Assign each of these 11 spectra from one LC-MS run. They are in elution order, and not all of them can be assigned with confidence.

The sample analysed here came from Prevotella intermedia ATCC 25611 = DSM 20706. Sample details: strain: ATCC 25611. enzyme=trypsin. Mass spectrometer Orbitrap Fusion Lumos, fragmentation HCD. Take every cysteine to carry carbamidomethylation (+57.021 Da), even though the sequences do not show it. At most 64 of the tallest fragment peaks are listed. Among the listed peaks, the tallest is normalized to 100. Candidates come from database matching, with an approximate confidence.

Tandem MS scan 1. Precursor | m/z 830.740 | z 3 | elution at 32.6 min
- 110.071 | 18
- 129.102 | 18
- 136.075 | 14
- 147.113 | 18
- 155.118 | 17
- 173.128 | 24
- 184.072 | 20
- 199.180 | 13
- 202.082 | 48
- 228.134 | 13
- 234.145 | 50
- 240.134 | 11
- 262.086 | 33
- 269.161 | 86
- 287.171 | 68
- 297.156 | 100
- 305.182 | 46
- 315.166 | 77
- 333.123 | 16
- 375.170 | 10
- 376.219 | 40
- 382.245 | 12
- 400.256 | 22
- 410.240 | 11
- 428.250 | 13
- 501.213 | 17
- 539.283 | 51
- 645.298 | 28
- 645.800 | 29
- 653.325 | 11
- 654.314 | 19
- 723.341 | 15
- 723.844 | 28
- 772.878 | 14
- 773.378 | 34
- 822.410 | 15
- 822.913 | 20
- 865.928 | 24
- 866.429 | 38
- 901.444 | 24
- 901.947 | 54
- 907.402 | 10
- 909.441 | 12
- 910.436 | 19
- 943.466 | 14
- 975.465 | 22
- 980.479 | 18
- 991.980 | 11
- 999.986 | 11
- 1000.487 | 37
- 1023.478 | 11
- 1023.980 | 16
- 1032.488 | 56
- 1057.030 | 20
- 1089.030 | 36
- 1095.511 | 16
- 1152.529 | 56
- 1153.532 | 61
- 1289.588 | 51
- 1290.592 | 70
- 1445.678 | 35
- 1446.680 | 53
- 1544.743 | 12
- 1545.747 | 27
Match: GGSIINM[Oxidation]ASVVGVHGN[Deamidated]AGQANYAASK, probability 95%
Intensity explained: 70%; Taxon: Prevotella intermedia; Observed mass: 2489.198 Da
Peak labels: 110.071 immonium H, 129.102 y1-18, 136.075 immonium Y, 147.113 y1, 184.072 b3-18, 202.082 b3, 228.134 internal-IN, 234.145 y2, 262.086 internal-NM[Oxidation], 287.171 y3-18, 297.156 b4-18, 305.182 y3, 315.166 b4, 333.123 internal-NM[Oxidation]A, 375.170 internal-INM[Oxidation], 376.219 y4, 400.256 a5, 410.240 b5-18, 428.250 b5, 539.283 y5, 645.298 y13^2, 645.800 y13^2 M+1, 653.325 y6, 723.341 y15^2, 772.878 y16^2, 822.410 y17^2, 822.913 y17^2 M+1, 865.928 y18^2, 866.429 y18^2 M+1, 901.444 y19^2, 909.441 y9, 910.436 b20-18^2, 980.479 y10, 1023.478 y21-17^2, 1023.980 y21-17^2 M+1, 1095.511 y11, 1152.529 y12, 1153.532 y12 M+1, 1289.588 y13, 1290.592 y13 M+1, 1445.678 y15, 1446.680 y15 M+1, 1544.743 y16

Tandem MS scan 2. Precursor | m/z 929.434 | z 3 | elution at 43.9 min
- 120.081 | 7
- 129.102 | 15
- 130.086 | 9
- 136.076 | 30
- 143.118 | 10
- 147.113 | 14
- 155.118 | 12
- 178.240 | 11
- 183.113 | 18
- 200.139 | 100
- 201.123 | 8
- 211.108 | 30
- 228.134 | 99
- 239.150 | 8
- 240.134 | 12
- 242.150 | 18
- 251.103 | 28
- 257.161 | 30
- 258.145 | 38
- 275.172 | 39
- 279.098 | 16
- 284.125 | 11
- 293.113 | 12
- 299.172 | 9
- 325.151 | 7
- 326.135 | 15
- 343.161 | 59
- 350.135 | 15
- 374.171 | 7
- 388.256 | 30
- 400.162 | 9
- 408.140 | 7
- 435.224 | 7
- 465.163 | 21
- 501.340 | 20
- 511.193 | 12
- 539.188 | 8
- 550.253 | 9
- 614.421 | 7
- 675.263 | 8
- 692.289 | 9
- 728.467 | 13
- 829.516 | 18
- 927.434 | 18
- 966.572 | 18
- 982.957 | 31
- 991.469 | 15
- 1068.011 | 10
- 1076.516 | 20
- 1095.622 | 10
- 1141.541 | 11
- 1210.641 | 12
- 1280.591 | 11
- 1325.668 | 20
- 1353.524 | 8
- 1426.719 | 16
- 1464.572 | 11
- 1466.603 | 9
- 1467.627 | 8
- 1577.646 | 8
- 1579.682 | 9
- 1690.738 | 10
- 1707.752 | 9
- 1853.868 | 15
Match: NLDYEGIQSN[Ammonia-loss]GWTDDEHTNLLIQK, probability 70%
Observed mass: 2785.280 Da
Peak labels: 129.102 y1-18, 130.086 y1-17, 136.076 immonium Y, 147.113 y1, 200.139 a2, 211.108 b2-17, 228.134 b2, 242.150 internal-IQ, 251.103 internal-DY-28, 257.161 y2-18, 258.145 y2-17, 275.172 y2, 279.098 internal-DY, 293.113 internal-YE, 299.172 internal-GIQ, 325.151 b3-18, 326.135 b3-17, 343.161 b3, 350.135 internal-YEG, 388.256 y3, 408.140 internal-DYE, 465.163 internal-DYEG, 501.340 y4, 614.421 y5, 675.263 b6-17, 692.289 b6, 728.467 y6, 829.516 y7, 927.434 y16^2, 966.572 y8, 982.957 y17-17^2, 991.469 y17^2, 1068.011 y19-17^2, 1076.516 y19^2, 1095.622 y9, 1210.641 y10, 1325.668 y11, 1426.719 y12, 1853.868 y16

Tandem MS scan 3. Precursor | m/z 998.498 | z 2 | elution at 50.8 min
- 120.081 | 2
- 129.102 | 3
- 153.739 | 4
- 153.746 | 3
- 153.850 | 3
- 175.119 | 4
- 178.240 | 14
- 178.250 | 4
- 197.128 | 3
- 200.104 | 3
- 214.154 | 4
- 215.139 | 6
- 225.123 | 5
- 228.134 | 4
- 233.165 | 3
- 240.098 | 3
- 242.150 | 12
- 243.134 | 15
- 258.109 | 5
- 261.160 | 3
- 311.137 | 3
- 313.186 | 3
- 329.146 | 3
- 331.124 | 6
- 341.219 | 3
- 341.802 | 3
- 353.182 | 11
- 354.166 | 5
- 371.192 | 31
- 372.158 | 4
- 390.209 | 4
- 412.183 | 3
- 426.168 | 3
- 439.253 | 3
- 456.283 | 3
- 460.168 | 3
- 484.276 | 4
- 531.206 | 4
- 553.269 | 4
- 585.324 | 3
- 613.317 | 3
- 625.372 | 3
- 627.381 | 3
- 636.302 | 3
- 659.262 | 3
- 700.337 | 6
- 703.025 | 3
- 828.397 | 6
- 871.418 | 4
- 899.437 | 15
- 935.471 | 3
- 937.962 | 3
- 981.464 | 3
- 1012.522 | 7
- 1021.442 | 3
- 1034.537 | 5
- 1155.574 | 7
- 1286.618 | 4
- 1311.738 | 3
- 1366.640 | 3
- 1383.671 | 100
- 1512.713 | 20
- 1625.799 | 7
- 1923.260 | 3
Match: LEQLEPME[Methyl]IAQFYTNR, probability 90%
Intensity explained: 74%; Taxon: Prevotella intermedia; Observed mass: 1994.981 Da
Peak labels: 120.081 immonium F, 175.119 y1, 200.104 internal-AQ, 214.154 internal-QL-28, 215.139 a2, 225.123 b2-18, 240.098 internal-EQ-18, 242.150 internal-QL, 243.134 b2, 258.109 internal-EQ, 311.137 internal-FY, 313.186 internal-IAQ, 353.182 b3-18, 354.166 b3-17, 371.192 b3, 372.158 internal-PME[Methyl], 390.209 y3, 456.283 a4, 484.276 b4, 553.269 y4, 585.324 a5, 613.317 b5, 700.337 y5, 828.397 y6, 899.437 y7, 1012.522 y8, 1155.574 y9, 1286.618 y10, 1366.640 y11-17, 1383.671 y11, 1512.713 y12, 1625.799 y13

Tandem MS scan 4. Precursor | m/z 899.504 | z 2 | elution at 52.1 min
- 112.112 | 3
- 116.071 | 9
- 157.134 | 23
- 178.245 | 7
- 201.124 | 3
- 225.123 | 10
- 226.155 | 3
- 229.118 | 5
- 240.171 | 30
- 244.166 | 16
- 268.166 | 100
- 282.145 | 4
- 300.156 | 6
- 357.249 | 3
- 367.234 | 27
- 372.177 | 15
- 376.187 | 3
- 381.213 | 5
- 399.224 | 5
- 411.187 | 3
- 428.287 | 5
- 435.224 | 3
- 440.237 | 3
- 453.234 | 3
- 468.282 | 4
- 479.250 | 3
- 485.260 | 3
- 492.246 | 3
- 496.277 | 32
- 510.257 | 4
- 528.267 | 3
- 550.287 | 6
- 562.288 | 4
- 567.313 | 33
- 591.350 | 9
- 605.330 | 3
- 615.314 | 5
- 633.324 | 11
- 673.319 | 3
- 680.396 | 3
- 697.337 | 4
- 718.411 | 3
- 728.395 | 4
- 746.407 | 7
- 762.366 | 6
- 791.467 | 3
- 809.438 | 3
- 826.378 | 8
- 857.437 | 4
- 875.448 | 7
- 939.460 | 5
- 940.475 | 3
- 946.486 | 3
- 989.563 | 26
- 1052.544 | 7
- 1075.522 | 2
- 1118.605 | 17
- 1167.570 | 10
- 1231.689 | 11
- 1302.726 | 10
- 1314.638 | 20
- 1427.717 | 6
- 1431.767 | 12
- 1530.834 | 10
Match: [Delta:H(2)C(2)]-LQVEAIEPTTVYALPK, probability 85%
Intensity explained: 67%; Taxon: Prevotella intermedia; Observed mass: 1796.993 Da
Peak labels: 112.112 a1, 201.124 internal-TV, 226.155 y2-18, 229.118 internal-VE, 240.171 a2, 244.166 y2, 268.166 b2, 282.145 internal-VEA-18, 300.156 internal-VEA, 357.249 y3, 367.234 b3, 399.224 internal-PTTV, 428.287 y4, 435.224 internal-TVYA, 468.282 a4, 479.250 b4-17, 496.277 b4, 550.287 b5-17, 562.288 internal-PTTVY, 567.313 b5, 591.350 y5, 633.324 internal-PTTVYA, 680.396 b6, 791.467 y7, 809.438 b7, 989.563 y9, 1118.605 y10, 1231.689 y11, 1302.726 y12, 1431.767 y13, 1530.834 y14

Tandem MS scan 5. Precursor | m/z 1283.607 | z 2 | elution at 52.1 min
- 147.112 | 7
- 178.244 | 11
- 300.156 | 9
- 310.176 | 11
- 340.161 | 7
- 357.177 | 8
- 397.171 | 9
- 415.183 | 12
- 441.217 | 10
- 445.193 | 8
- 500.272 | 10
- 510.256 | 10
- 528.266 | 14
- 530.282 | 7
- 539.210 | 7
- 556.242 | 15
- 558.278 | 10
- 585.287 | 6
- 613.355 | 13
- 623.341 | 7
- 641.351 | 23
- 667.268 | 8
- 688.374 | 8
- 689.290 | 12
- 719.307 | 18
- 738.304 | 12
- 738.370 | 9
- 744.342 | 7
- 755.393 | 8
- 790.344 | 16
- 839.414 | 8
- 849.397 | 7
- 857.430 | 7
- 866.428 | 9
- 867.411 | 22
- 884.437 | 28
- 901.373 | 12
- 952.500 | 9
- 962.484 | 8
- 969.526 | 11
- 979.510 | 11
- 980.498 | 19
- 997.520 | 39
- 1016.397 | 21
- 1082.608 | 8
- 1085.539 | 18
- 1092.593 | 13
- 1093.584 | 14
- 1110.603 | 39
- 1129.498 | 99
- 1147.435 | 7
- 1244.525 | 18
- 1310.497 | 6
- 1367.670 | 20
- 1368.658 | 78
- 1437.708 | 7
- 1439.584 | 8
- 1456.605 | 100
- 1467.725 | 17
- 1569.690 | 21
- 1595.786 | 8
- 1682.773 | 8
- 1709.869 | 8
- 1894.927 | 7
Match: [Acetyl]-KEDLLNEIIPDDPNQAYDMYK, probability 90%
Intensity explained: 71%; Observed mass: 2565.199 Da
Peak labels: 147.112 y1, 300.156 b2, 310.176 y2, 340.161 internal-PNQ, 357.177 internal-LNE, 397.171 b3-18, 415.183 b3, 441.217 y3, 500.272 a4, 510.256 b4-18, 528.266 b4, 539.210 internal-PDDPN, 556.242 y4, 613.355 a5, 623.341 b5-18, 641.351 b5, 667.268 internal-PDDPNQ, 689.290 internal-PNQAYD, 719.307 y5, 738.370 b6-17, 755.393 b6, 790.344 y6, 866.428 b7-18, 867.411 b7-17, 884.437 b7, 901.373 y7-17, 969.526 a8, 979.510 b8-18, 980.498 b8-17, 997.520 b8, 1082.608 a9, 1092.593 b9-18, 1093.584 b9-17, 1110.603 b9, 1129.498 y9, 1244.525 y10, 1437.708 b12, 1439.584 y12-17, 1456.605 y12, 1569.690 y13, 1682.773 y14

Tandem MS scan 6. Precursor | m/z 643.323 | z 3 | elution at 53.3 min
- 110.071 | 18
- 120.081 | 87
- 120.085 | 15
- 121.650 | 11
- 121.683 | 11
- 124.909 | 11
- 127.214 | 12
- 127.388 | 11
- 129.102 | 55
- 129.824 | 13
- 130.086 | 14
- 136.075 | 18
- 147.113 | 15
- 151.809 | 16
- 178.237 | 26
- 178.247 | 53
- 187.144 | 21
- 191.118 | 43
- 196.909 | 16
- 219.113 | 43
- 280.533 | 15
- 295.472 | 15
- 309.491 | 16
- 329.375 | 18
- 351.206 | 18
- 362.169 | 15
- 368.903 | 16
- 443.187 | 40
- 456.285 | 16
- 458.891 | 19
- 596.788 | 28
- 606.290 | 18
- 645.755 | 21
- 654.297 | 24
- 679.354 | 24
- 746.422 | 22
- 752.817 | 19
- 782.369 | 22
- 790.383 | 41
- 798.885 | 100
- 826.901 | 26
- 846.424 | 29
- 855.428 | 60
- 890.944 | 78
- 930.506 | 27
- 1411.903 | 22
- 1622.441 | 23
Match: FAITIGDELPSGVLQMAK, carrying a calcium ion in place of two protons (+37.947 Da) at an undetermined site, probability 40%
Observed mass: 1926.947 Da
Peak labels: 120.081 immonium F, 129.102 y1-18, 130.086 y1-17, 147.113 y1, 191.118 a2, 219.113 b2, 654.297 y12-18^2, 746.422 y7, 798.885 y15^2, 846.424 y16-18^2, 855.428 y16^2, 890.944 y17^2, 930.506 y9

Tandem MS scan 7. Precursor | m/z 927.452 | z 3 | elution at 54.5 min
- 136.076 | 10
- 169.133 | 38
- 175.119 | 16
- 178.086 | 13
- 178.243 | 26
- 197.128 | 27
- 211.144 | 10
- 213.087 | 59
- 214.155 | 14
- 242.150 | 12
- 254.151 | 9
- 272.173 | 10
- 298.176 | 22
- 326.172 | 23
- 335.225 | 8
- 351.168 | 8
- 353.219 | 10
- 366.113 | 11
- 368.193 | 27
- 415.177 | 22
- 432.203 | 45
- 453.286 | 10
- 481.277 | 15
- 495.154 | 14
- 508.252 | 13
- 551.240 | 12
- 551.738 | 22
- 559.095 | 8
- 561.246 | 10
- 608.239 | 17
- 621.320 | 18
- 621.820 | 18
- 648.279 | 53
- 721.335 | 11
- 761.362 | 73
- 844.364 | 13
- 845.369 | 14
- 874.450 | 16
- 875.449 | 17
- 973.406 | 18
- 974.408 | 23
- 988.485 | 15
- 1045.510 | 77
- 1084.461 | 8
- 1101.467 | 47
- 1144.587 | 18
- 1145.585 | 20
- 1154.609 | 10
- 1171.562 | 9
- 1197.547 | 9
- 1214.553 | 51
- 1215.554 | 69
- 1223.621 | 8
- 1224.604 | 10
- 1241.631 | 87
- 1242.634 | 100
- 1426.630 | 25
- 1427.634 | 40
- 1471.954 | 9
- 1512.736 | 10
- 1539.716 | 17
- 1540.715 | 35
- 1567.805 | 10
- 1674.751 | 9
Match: [Acetyl]-YCELVHEQLPDIPVGNILSEPCR, probability 85%
Intensity explained: 82%; Observed mass: 2779.334 Da
Peak labels: 136.076 immonium Y, 169.133 internal-PV-28, 175.119 y1, 178.086 a1, 197.128 internal-PV, 211.144 internal-LP, 213.087 internal-PD, 214.155 internal-QL-28, 242.150 internal-QL, 254.151 internal-PVG, 326.172 internal-LPD, 366.113 b2, 368.193 internal-PVGN, 415.177 y3-17, 432.203 y3, 481.277 internal-PVGNI, 495.154 b3, 508.252 internal-HEQL, 551.240 b8^2, 561.246 y4, 608.239 b4, 621.320 y11^2, 621.820 y11^2 M+1, 648.279 y5, 761.362 y6, 844.364 b6, 845.369 b6 M+1, 874.450 y7, 875.449 y7 M+1, 973.406 b7, 988.485 y8, 1045.510 y9, 1101.467 b8, 1144.587 y10, 1145.585 y10 M+1, 1214.553 b9, 1215.554 b9 M+1, 1224.604 y11-17, 1241.631 y11, 1242.634 y11 M+1, 1426.630 b11, 1427.634 b11 M+1, 1539.716 b12

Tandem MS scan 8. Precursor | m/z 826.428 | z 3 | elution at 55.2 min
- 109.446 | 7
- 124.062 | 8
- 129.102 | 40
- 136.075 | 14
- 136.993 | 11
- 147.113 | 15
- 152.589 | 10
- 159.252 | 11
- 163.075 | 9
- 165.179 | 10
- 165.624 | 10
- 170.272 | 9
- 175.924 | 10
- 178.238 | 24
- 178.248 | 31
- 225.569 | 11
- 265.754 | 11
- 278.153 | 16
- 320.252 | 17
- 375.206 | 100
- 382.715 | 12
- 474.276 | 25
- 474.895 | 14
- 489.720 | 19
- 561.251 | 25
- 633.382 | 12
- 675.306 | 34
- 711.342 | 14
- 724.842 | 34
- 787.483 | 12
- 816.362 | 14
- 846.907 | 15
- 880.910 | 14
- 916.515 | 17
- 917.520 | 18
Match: KYSTMTHEE[Methyl]LDVLESILVPMK, probability 70%; alternatively KYSTMTHE[Methyl]ELDVLESILVPMK, probability 15%
The doubt is over which residue is modified.
Observed mass: 2476.262 Da
Peak labels, assuming the first: 129.102 y1-18, 136.075 immonium Y, 147.113 y1, 278.153 y2, 375.206 y3, 474.276 y4, 489.720 b8^2, 561.251 b9^2, 675.306 b11^2, 724.842 b12^2, 787.483 y7, 880.910 b15-17^2, 916.515 y8, 917.520 y8 M+1

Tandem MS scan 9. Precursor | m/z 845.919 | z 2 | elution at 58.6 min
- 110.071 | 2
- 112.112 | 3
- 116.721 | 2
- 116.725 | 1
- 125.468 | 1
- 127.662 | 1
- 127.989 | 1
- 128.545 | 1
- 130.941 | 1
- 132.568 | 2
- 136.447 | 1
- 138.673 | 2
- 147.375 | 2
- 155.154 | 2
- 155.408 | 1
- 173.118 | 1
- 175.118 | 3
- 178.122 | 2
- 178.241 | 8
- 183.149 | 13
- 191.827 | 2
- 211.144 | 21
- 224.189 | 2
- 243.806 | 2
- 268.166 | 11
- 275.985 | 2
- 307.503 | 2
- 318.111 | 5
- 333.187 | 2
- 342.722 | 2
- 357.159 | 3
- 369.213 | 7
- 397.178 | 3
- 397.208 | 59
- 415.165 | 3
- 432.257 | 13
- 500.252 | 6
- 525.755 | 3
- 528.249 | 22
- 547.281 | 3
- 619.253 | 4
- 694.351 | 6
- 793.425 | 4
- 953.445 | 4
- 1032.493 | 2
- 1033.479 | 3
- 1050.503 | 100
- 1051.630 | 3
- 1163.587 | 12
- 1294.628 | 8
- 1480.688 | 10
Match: [Delta:H(2)C(2)]-IAGEMLPCVFDVSAR, probability 90%
Intensity explained: 86%; Observed mass: 1689.823 Da
Peak labels: 112.112 a1, 175.118 y1, 183.149 a2, 211.144 b2, 268.166 b3, 318.111 internal-GEM, 333.187 y3, 357.159 internal-PCV, 369.213 a4, 397.208 b4, 432.257 y4, 500.252 a5, 525.755 y9^2, 528.249 b5, 547.281 y5, 619.253 internal-PCVFD, 694.351 y6, 793.425 y7, 953.445 y8, 1032.493 y9-18, 1033.479 y9-17, 1050.503 y9, 1163.587 y10, 1294.628 y11, 1480.688 y13

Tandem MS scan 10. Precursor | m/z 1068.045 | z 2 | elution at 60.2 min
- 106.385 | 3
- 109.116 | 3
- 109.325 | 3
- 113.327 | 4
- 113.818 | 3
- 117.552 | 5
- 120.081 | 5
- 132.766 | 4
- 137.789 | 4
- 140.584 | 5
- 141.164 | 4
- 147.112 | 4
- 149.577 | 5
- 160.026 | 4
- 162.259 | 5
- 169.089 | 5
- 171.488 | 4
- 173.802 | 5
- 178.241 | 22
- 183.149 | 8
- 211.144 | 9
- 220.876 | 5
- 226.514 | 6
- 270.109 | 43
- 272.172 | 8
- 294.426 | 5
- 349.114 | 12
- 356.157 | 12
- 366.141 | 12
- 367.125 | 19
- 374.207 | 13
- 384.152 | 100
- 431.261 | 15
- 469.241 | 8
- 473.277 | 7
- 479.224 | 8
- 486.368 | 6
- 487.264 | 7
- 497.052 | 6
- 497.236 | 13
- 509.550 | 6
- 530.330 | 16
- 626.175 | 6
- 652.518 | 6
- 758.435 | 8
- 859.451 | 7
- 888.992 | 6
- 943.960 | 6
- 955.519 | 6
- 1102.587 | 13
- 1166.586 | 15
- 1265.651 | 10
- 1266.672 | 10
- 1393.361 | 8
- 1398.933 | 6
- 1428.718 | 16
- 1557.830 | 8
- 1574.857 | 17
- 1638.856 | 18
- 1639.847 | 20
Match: [Delta:H(2)C(2)]-ENNLPIYVFNM[Oxidation]DIVGNLK, probability 90%
Intensity explained: 66%; Taxon: Prevotella intermedia; Observed mass: 2134.075 Da
Peak labels: 120.081 immonium F, 147.112 y1, 183.149 internal-LP-28, 211.144 internal-LP, 270.109 b2, 356.157 a3, 366.141 b3-18, 367.125 b3-17, 374.207 internal-PIY, 384.152 b3, 431.261 y4, 469.241 a4, 473.277 internal-PIYV, 479.224 b4-18, 497.236 b4, 530.330 y5, 758.435 y7, 955.519 y9-64, 1102.587 y10-64, 1166.586 y10, 1265.651 y11, 1428.718 y12, 1574.857 y14-64, 1638.856 y14, 1639.847 y14 M+1

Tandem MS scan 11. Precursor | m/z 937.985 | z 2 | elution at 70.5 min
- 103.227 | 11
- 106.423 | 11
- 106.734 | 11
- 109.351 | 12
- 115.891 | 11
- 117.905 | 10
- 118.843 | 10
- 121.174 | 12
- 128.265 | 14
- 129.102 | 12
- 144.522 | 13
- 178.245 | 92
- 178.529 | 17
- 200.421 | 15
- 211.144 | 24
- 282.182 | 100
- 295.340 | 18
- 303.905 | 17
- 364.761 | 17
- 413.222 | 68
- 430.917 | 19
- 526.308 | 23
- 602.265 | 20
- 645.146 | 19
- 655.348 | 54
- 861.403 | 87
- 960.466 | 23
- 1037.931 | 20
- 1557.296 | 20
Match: [Delta:H(2)C(2)]-IAAMIELFVPEDELMK, probability 40%
Observed mass: 1873.955 Da
Peak labels: 129.102 y1-18, 211.144 b2, 282.182 b3, 413.222 b4, 526.308 b5, 655.348 b6, 861.403 y7, 960.466 y8